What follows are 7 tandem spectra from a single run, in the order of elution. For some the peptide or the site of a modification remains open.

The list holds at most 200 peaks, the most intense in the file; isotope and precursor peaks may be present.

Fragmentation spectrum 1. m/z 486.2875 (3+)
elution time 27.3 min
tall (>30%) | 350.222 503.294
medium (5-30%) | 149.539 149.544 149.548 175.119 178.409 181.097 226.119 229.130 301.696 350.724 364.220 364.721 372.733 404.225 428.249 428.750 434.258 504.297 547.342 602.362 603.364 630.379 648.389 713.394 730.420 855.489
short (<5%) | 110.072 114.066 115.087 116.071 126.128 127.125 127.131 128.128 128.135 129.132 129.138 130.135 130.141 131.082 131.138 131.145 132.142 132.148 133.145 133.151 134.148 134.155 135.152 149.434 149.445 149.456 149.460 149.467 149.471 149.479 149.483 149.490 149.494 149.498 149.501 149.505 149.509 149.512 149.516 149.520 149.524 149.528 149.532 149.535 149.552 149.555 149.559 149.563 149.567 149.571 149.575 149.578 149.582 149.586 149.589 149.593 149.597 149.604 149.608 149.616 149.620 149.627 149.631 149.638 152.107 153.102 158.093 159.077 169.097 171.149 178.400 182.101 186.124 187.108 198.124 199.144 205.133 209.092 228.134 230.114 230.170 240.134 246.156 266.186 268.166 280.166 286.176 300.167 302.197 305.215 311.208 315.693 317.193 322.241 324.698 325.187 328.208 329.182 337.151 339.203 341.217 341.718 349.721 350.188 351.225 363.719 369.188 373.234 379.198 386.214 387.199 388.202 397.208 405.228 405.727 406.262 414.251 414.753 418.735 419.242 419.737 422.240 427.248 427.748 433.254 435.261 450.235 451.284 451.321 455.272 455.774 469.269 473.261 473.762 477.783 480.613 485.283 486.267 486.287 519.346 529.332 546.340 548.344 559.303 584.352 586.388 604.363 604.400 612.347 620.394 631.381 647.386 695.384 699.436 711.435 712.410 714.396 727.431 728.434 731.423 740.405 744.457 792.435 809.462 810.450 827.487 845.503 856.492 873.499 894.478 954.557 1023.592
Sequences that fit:
#1 [TMTpro]-ELT[Dehydrated]PQVVSAAR [0.50]
Measured neutral mass: 1455.841 Da
Annotation: 175.119 = y1; 246.156 = y2; 317.193 = y3; 404.225 = y4; 503.294 = y5; 602.362 = y6; 730.420 = y7; 1023.592 = y10; 434.258 = b1; 547.342 = b2; 630.379 = b3; 727.431 = b4; 855.489 = b5; 954.557 = b6; 158.093 = y1-NH3; 229.130 = y2-NH3; 300.167 = y3-NH3; 386.214 = y4-H2O; 387.199 = y4-NH3; 584.352 = y6-H2O; 712.410 = y7-H2O; 713.394 = y7-NH3; 809.462 = y8-H2O; 810.450 = y8-NH3; 529.332 = b2-H2O; 406.262 = a1; 519.346 = a2; 699.436 = a4; 480.613 = prec-NH3(3+); 486.287 = prec(3+); 131.082 = int SA-CO; 153.102 = int T[Dehydrated]P-CO; 159.077 = int SA; 169.097 = int VS-H2O; 171.149 = int VV-CO; 181.097 = int T[Dehydrated]P; 187.108 = int VS; 198.124 = int PQ-CO; 199.144 = int VV; 226.119 = int PQ; 228.134 = int QV; 230.114 = int SAA; 268.166 = int VVS-H2O; 286.176 = int VVS; 325.187 = int PQV; 329.182 = int VSAA; 422.240 = int LT[Dehydrated]PQ; 305.215 = tag ion; 126.128 = tag reporter; 127.125 = tag reporter; 127.131 = tag reporter; 128.128 = tag reporter; 128.135 = tag reporter; 129.132 = tag reporter; 129.138 = tag reporter; 130.135 = tag reporter; 130.141 = tag reporter; 131.138 = tag reporter; 131.145 = tag reporter; 132.142 = tag reporter; 132.148 = tag reporter; 133.145 = tag reporter; 133.151 = tag reporter; 134.148 = tag reporter; 134.155 = tag reporter; 135.152 = tag reporter; 182.101 = int T[Dehydrated]P isotope; 388.202 = y4-NH3 isotope; 405.228 = y4 isotope; 435.261 = b1 isotope; 504.297 = y5 isotope; 548.344 = b2 isotope; 603.364 = y6 isotope; 604.363 = y6 2nd isotope; 631.381 = b3 isotope; 714.396 = y7-NH3 isotope; 728.434 = b4 isotope; 731.423 = y7 isotope; 856.492 = b5 isotope

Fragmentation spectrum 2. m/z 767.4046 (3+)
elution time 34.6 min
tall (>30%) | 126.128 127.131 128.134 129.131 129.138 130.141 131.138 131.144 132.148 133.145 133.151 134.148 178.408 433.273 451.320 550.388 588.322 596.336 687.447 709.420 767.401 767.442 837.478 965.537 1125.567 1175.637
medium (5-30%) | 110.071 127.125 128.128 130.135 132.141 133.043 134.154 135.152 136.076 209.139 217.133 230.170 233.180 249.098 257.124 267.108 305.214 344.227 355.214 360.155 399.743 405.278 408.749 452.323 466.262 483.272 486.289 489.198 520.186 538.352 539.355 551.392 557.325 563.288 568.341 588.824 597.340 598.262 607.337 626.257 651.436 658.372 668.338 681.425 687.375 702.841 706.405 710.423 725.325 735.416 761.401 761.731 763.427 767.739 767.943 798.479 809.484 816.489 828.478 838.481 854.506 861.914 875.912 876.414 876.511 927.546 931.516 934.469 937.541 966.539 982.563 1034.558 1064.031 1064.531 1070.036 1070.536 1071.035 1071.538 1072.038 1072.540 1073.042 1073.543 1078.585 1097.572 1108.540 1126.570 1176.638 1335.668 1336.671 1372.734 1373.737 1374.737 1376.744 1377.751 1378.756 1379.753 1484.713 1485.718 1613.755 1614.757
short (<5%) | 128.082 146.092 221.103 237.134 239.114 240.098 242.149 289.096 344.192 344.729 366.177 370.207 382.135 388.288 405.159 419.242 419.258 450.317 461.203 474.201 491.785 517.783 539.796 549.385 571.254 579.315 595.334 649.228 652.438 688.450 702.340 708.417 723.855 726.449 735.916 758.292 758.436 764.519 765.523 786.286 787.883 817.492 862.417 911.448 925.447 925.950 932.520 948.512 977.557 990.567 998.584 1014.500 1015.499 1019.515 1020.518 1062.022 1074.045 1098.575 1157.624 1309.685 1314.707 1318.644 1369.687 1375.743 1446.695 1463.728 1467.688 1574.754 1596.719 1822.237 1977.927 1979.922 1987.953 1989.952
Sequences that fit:
#1 [TMTpro]-QYLQQC[Carbamidomethyl]PFDEHVK[TMTpro] [0.99]
Calculated mass: 2299.1916 Da; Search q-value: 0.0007; Measured neutral mass: 2299.192 Da
Annotation: 451.320 = y1; 550.388 = y2; 687.447 = y3; 344.227 = y3(2+); 816.489 = y4; 408.749 = y4(2+); 931.516 = y5; 466.262 = y5(2+); 1078.585 = y6; 539.796 = y6(2+); 1175.637 = y7; 588.322 = y7(2+); 1335.668 = y8; 668.338 = y8(2+); 1463.728 = y9; 934.469 = y12(2+); 433.273 = b1; 596.336 = b2; 709.420 = b3; 837.478 = b4; 965.537 = b5; 1125.567 = b6; 1369.687 = b8; 1484.713 = b9; 1613.755 = b10; 875.912 = b11(2+); 925.447 = b12(2+); 798.479 = y4-H2O; 399.743 = y4-H2O(2+); 1157.624 = y7-H2O; 1318.644 = y8-NH3; 1446.695 = y9-NH3; 723.855 = y9-NH3(2+); 1574.754 = y10-NH3; 787.883 = y10-NH3(2+); 579.315 = b2-NH3; 948.512 = b5-NH3; 1108.540 = b6-NH3; 1467.688 = b9-NH3; 1596.719 = b10-NH3; 405.278 = a1; 568.341 = a2; 681.425 = a3; 809.484 = a4; 937.541 = a5; 1097.572 = a6; 761.401 = prec-H2O(3+); 767.401 = prec(3+); 209.139 = int HV-CO; 237.134 = int HV; 239.114 = int EH-CO; 242.149 = int LQ; 249.098 = int EH-H2O; 257.124 = int QQ; 267.108 = int EH; 289.096 = int QC[Carbamidomethyl]; 360.155 = int PFD; 366.177 = int EHV; 370.207 = int LQQ; 382.135 = int DEH; 405.159 = int C[Carbamidomethyl]PF; 489.198 = int PFDE; 520.186 = int C[Carbamidomethyl]PFD; 626.257 = int PFDEH; 725.325 = int PFDEHV; 110.071 = H immonium; 133.043 = C(cam) immonium; 136.076 = Y immonium; 305.214 = tag ion; 126.128 = tag reporter; 127.125 = tag reporter; 127.131 = tag reporter; 128.128 = tag reporter; 128.134 = tag reporter; 129.131 = tag reporter; 129.138 = tag reporter; 130.135 = tag reporter; 130.141 = tag reporter; 131.138 = tag reporter; 131.144 = tag reporter; 132.141 = tag reporter; 132.148 = tag reporter; 133.145 = tag reporter; 133.151 = tag reporter; 134.148 = tag reporter; 134.154 = tag reporter; 135.152 = tag reporter; 344.729 = y3(2+) isotope; 452.323 = y1 isotope; 551.392 = y2 isotope; 588.824 = y7(2+) isotope; 597.340 = b2 isotope; 688.450 = y3 isotope; 710.423 = b3 isotope; 761.731 = prec-H2O(3+) isotope; 767.739 = prec(3+) isotope; 817.492 = y4 isotope; 838.481 = b4 isotope; 876.414 = b11(2+) isotope; 925.950 = b12(2+) isotope; 932.520 = y5 isotope; 966.539 = b5 isotope; 1098.575 = a6 isotope; 1126.570 = b6 isotope; 1176.638 = y7 isotope; 1336.671 = y8 isotope; 1485.718 = b9 isotope; 1614.757 = b10 isotope

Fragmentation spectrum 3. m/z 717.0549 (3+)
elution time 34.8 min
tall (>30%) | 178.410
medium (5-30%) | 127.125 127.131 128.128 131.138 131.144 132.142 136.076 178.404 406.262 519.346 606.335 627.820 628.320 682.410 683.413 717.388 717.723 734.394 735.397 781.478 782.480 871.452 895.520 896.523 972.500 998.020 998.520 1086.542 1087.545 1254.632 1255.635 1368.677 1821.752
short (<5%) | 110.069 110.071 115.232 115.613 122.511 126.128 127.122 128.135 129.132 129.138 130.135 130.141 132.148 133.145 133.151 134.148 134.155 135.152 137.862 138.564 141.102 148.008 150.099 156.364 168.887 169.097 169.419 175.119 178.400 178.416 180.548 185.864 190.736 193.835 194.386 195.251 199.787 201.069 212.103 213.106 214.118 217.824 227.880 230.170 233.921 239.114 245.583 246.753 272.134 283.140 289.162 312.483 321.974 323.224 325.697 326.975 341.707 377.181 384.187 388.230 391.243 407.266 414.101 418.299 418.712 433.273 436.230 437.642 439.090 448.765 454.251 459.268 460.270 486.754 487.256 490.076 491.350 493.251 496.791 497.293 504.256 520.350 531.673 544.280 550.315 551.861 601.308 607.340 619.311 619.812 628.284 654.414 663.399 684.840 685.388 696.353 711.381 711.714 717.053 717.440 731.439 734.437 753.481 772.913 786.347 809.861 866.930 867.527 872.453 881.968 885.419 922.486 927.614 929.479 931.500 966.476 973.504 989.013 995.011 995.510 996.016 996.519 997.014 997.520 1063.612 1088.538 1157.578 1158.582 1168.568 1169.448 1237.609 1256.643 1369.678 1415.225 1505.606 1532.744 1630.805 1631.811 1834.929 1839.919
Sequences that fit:
#1 [TMTpro]-TIYVNPANTHQFAVGGR [0.99]
Calculated mass: 2148.1401 Da; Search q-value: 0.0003; Measured neutral mass: 2148.143 Da
Annotation: 175.119 = y1; 289.162 = y3; 388.230 = y4; 459.268 = y5; 606.335 = y6; 734.394 = y7; 871.452 = y8; 436.230 = y8(2+); 972.500 = y9; 486.754 = y9(2+); 1086.542 = y10; 1157.578 = y11; 1254.632 = y12; 627.820 = y12(2+); 1368.677 = y13; 684.840 = y13(2+); 1630.805 = y15; 406.262 = b1; 519.346 = b2; 682.410 = b3; 781.478 = b4; 895.520 = b5; 1063.612 = b7; 272.134 = y3-NH3; 1237.609 = y12-NH3; 619.311 = y12-NH3(2+); 922.486 = b14-NH3(2+); 491.350 = a2; 654.414 = a3; 753.481 = a4; 867.527 = a5; 711.381 = prec-NH3(3+); 717.053 = prec(3+); 141.102 = int PA-CO; 169.097 = int PA; 212.103 = int NP; 214.118 = int VN; 239.114 = int TH; 283.140 = int NPA; 377.181 = int YVN; 384.187 = int PANT; 110.071 = H immonium; 136.076 = Y immonium; 126.128 = tag reporter; 127.122 = tag reporter; 127.125 = tag reporter; 127.131 = tag reporter; 128.128 = tag reporter; 128.135 = tag reporter; 129.132 = tag reporter; 129.138 = tag reporter; 130.135 = tag reporter; 130.141 = tag reporter; 131.138 = tag reporter; 131.144 = tag reporter; 132.142 = tag reporter; 132.148 = tag reporter; 133.145 = tag reporter; 133.151 = tag reporter; 134.148 = tag reporter; 134.155 = tag reporter; 135.152 = tag reporter; 407.266 = b1 isotope; 460.270 = y5 isotope; 487.256 = y9(2+) isotope; 520.350 = b2 isotope; 607.340 = y6 isotope; 619.812 = y12-NH3(2+) isotope; 628.320 = y12(2+) isotope; 683.413 = b3 isotope; 735.397 = y7 isotope; 782.480 = b4 isotope; 872.453 = y8 isotope; 896.523 = b5 isotope; 973.504 = y9 isotope; 1087.545 = y10 isotope; 1158.582 = y11 isotope; 1255.635 = y12 isotope; 1256.643 = y12 2nd isotope; 1369.678 = y13 isotope; 1631.811 = y15 isotope

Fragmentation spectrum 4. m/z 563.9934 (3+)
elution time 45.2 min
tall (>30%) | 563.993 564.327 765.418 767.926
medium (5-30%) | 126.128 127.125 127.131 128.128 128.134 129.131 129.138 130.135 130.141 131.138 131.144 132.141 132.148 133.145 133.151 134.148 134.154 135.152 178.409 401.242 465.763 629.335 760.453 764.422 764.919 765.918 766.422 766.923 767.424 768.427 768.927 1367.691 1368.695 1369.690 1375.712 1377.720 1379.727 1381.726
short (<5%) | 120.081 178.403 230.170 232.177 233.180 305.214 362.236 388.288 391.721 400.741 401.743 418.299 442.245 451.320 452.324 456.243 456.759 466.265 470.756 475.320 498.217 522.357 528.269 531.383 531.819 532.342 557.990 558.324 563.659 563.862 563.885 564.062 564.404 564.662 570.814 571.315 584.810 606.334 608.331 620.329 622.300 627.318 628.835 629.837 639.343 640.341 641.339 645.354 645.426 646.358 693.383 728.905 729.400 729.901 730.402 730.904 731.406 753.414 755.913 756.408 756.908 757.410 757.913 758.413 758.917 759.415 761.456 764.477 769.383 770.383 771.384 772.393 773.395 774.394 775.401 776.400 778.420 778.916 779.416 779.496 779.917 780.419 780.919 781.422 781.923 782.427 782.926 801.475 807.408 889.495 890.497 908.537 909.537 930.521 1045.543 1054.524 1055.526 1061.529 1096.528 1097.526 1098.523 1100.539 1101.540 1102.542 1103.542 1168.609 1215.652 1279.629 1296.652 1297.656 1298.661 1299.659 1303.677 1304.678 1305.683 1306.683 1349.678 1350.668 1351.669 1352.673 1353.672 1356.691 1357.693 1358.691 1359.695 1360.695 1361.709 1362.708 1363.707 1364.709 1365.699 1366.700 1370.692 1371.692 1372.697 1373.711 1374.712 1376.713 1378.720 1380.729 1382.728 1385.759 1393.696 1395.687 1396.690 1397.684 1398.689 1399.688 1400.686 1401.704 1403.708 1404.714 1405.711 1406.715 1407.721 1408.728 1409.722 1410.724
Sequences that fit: no confident match
Measured neutral mass: 1688.958 Da

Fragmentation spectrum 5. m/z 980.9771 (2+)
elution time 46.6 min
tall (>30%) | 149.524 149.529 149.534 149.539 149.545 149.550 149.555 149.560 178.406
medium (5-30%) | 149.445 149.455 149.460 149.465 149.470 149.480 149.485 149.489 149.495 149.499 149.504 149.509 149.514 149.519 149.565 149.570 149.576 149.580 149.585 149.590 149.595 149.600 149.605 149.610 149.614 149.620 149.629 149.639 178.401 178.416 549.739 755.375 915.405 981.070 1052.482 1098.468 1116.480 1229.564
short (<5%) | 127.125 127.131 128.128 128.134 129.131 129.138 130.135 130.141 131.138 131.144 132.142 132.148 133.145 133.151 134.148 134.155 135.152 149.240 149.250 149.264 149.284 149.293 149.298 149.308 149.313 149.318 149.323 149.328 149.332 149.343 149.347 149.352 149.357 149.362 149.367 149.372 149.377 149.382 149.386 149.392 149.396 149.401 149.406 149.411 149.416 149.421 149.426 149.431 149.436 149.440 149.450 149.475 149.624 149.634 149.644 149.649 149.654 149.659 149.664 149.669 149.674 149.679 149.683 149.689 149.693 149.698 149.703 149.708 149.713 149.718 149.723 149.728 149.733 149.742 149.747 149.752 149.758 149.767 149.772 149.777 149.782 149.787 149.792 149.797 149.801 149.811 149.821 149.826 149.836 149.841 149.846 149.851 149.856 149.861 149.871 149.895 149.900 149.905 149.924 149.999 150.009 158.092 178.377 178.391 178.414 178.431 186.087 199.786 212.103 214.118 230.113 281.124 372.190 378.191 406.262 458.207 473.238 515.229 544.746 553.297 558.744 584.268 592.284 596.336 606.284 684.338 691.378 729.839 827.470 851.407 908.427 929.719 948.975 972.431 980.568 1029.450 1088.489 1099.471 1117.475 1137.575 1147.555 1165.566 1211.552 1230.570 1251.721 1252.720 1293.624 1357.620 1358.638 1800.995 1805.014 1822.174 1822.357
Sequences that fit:
#1 [TMTpro]-TM[Oxidation]MAC[Carbamidomethyl]GGSIQTSVNAL [0.80]
#2 [TMTpro]-TMM[Oxidation]AC[Carbamidomethyl]GGSIQTSVNAL [0.05]
The fragments leave the site open.
Measured neutral mass: 1959.940 Da
Annotation, taking the likeliest candidate: 406.262 = b1; 553.297 = b2; 684.338 = b3; 755.375 = b4; 915.405 = b5; 972.431 = b6; 1029.450 = b7; 1116.480 = b8; 1229.564 = b9; 1357.620 = b10; 691.378 = b4-CH4SO; 851.407 = b5-CH4SO; 908.427 = b6-CH4SO; 1052.482 = b8-CH4SO; 1098.468 = b8-H2O; 1165.566 = b9-CH4SO; 1211.552 = b9-H2O; 1293.624 = b10-CH4SO; 1088.489 = a8; 948.975 = prec-CH4SO(2+); 127.125 = tag reporter; 127.131 = tag reporter; 128.128 = tag reporter; 128.134 = tag reporter; 129.131 = tag reporter; 129.138 = tag reporter; 130.135 = tag reporter; 130.141 = tag reporter; 131.138 = tag reporter; 131.144 = tag reporter; 132.142 = tag reporter; 132.148 = tag reporter; 133.145 = tag reporter; 133.151 = tag reporter; 134.148 = tag reporter; 134.155 = tag reporter; 135.152 = tag reporter; 1099.471 = b8-H2O isotope; 1117.475 = b8 isotope; 1230.570 = b9 isotope

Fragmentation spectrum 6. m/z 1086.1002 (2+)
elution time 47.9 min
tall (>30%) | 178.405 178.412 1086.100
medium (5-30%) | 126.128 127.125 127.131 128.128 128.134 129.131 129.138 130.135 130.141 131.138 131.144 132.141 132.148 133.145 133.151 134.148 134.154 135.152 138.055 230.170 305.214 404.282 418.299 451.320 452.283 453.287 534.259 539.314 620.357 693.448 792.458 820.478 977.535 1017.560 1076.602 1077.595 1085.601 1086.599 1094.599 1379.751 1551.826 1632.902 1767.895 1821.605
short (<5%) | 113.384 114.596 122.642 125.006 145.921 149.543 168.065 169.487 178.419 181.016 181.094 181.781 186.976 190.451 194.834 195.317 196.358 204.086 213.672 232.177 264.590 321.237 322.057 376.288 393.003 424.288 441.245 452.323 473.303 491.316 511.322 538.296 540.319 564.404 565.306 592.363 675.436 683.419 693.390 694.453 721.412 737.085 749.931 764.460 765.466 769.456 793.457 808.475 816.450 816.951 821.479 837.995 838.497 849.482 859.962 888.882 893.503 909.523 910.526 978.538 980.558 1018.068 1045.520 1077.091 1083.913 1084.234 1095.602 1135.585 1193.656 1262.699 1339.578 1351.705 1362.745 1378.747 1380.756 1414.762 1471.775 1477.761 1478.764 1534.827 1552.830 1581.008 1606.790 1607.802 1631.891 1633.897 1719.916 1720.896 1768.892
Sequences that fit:
#1 [TMTpro]-FSPGVGQVNATDEIK[TMTpro] isolated at M+1 [0.90]
Calculated mass: 2169.1927 Da; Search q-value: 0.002; Measured neutral mass: 2170.186 Da (M+1 peak)
Annotation: 451.320 = y1; 564.404 = y2; 693.448 = y3; 808.475 = y4; 909.523 = y5; 980.558 = y6; 1094.599 = y7; 1193.656 = y8; 1378.747 = y10; 1534.827 = y12; 1631.891 = y13; 816.450 = y13(2+); 859.962 = y14(2+); 452.283 = b1; 539.314 = b2; 693.390 = b4; 792.458 = b5; 849.482 = b6; 977.535 = b7; 1076.602 = b8; 1362.745 = b11; 1477.761 = b12; 1606.790 = b13; 675.436 = y3-H2O; 424.288 = a1; 511.322 = a2; 764.460 = a5; 821.479 = a6; 1077.091 = prec-NH3(2+); 1085.601 = prec(2+); 538.296 = int PGVGQV; 305.214 = tag ion; 126.128 = tag reporter; 127.125 = tag reporter; 127.131 = tag reporter; 128.128 = tag reporter; 128.134 = tag reporter; 129.131 = tag reporter; 129.138 = tag reporter; 130.135 = tag reporter; 130.141 = tag reporter; 131.138 = tag reporter; 131.144 = tag reporter; 132.141 = tag reporter; 132.148 = tag reporter; 133.145 = tag reporter; 133.151 = tag reporter; 134.148 = tag reporter; 134.154 = tag reporter; 135.152 = tag reporter; 452.323 = y1 isotope; 453.287 = b1 isotope; 540.319 = b2 isotope; 694.453 = y3 isotope; 765.466 = a5 isotope; 793.457 = b5 isotope; 816.951 = y13(2+) isotope; 910.526 = y5 isotope; 978.538 = b7 isotope; 1077.595 = prec-NH3(2+) isotope; 1086.100 = prec(2+) isotope; 1086.599 = prec(2+) 2nd isotope; 1095.602 = y7 isotope; 1379.751 = y10 isotope; 1380.756 = y10 2nd isotope; 1478.764 = b12 isotope; 1607.802 = b13 isotope; 1632.902 = y13 isotope; 1633.897 = y13 2nd isotope

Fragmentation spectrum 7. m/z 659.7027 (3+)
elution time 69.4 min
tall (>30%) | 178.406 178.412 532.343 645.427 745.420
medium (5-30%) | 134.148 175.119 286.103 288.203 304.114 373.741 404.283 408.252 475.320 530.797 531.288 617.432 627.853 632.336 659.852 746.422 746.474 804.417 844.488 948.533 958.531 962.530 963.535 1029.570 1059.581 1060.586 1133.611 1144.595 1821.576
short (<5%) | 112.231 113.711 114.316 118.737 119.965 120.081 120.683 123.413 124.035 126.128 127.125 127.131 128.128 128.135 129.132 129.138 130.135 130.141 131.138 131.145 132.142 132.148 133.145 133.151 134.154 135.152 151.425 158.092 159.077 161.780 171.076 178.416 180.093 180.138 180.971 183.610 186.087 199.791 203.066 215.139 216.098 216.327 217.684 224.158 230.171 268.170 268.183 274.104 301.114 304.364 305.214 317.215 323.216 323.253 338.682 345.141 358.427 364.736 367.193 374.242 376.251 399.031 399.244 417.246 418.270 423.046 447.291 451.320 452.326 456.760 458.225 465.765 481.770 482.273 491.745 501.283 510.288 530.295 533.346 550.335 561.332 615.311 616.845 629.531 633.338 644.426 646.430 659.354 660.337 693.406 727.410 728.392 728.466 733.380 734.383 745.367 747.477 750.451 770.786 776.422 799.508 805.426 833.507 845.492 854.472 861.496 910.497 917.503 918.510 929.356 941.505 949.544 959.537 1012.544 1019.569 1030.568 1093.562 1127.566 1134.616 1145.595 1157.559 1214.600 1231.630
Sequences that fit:
#1 [TMTpro]-VAGITSDANVLTNELR [0.99]
Calculated mass: 1976.0863 Da; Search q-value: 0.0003; Measured neutral mass: 1976.086 Da
Annotation: 175.119 = y1; 288.203 = y2; 417.246 = y3; 531.288 = y4; 632.336 = y5; 745.420 = y6; 844.488 = y7; 958.531 = y8; 1029.570 = y9; 1144.595 = y10; 1231.630 = y11; 404.283 = b1; 475.320 = b2; 532.343 = b3; 645.427 = b4; 746.474 = b5; 833.507 = b6; 948.533 = b7; 1019.569 = b8; 1133.611 = b9; 158.092 = y1-NH3; 615.311 = y5-NH3; 727.410 = y6-H2O; 728.392 = y6-NH3; 941.505 = y8-NH3; 1012.544 = y9-NH3; 1127.566 = y10-NH3; 1214.600 = y11-NH3; 728.466 = b5-H2O; 617.432 = a4; 186.087 = int AN; 203.066 = int SD; 215.139 = int IT; 216.098 = int TN; 274.104 = int SDA; 286.103 = int TSD-H2O; 301.114 = int DAN; 304.114 = int TSD; 345.141 = int TNE; 458.225 = int LTNE; 305.214 = tag ion; 126.128 = tag reporter; 127.125 = tag reporter; 127.131 = tag reporter; 128.128 = tag reporter; 128.135 = tag reporter; 129.132 = tag reporter; 129.138 = tag reporter; 130.135 = tag reporter; 130.141 = tag reporter; 131.138 = tag reporter; 131.145 = tag reporter; 132.142 = tag reporter; 132.148 = tag reporter; 133.145 = tag reporter; 133.151 = tag reporter; 134.148 = tag reporter; 134.154 = tag reporter; 135.152 = tag reporter; 533.346 = b3 isotope; 633.338 = y5 isotope; 646.430 = b4 isotope; 746.422 = y6 isotope; 747.477 = b5 isotope; 845.492 = y7 isotope; 949.544 = b7 isotope; 959.537 = y8 isotope; 1030.568 = y9 isotope; 1134.616 = b9 isotope; 1145.595 = y10 isotope

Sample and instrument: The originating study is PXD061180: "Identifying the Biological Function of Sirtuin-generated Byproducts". The sample was obtained from Homo sapiens. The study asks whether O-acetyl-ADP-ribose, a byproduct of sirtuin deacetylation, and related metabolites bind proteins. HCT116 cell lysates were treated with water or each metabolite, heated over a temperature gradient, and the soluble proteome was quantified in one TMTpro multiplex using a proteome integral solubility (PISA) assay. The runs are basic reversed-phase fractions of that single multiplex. HCT116 NP-40 lysates treated 30 min with 1 mM metabolite or water, heated 48-58 °C, soluble fraction pooled, SP3 trypsin/LysC digestion, TMTpro labelling, basic RP fractionation (12 fractions), nanoLC-MS/MS on Orbitrap Fusion Lumos, HCD MS2. Sample conditions: strain: HCT116; material: cell lysate; extract: soluble fraction after 48-58 °C heat gradient; multiplexed treatments: water control, O-acetyl-ADP-ribose, ADP-ribose, nicotinamide, NAD, AMP (1 mM each). Protease used: trypsin. The mass spectrometer used was Orbitrap Fusion Lumos, with HCD as the fragmentation method.